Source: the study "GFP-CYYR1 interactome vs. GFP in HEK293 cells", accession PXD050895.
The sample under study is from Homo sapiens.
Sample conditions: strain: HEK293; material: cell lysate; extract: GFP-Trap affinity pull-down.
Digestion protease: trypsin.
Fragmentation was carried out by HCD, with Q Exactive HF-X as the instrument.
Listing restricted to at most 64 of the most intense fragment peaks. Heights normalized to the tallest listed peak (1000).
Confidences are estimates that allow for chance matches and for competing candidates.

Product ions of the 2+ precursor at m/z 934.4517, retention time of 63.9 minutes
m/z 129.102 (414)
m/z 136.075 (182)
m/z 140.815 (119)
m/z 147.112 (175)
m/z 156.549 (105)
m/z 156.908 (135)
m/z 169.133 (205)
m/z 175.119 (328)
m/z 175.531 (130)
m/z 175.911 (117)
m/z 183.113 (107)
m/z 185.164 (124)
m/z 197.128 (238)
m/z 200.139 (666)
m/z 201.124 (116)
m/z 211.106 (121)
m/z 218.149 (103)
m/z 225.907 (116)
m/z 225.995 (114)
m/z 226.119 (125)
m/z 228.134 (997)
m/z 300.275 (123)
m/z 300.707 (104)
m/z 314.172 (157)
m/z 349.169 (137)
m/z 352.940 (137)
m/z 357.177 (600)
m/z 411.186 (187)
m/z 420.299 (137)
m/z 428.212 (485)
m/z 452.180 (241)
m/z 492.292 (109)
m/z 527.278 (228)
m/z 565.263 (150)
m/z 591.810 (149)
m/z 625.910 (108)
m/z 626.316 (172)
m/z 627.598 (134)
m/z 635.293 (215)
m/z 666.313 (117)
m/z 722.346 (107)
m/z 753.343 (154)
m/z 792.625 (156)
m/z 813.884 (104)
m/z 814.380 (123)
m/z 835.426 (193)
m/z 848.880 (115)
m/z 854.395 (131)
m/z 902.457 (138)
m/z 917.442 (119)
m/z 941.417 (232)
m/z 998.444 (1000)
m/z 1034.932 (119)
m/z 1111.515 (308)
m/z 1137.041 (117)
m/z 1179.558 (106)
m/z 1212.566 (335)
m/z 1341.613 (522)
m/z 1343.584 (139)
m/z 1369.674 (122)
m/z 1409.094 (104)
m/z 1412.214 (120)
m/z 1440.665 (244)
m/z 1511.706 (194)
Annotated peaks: 147.112 = y(1) | 349.169 = y(3) | 452.180 = y(4) | 565.263 = y(5) | 666.313 = y(6) | 753.343 = y(7) | 854.395 = y(8) | 941.417 = y(9) | 998.444 = y(10) | 1111.515 = y(11) | 1212.566 = y(12) | 1341.613 = y(13) | 1440.665 = y(14) | 1511.706 = y(15) | 228.134 = b(2) | 357.177 = b(3) | 428.212 = b(4) | 527.278 = b(5) | 129.102 = y(1)-H2O | 211.106 = b(2)-NH3 | 411.186 = b(4)-NH3 | 200.139 = a(2) | 314.172 = LEA internal
Ranked matches:
- NLEAVETLGSTSTICSDK (confidence 99%)
Monoisotopic mass: 1866.8881 Da; Precursor error: +0.4 ppm; Intensity explained: 58%; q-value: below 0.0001; Measured neutral mass: 1866.889 Da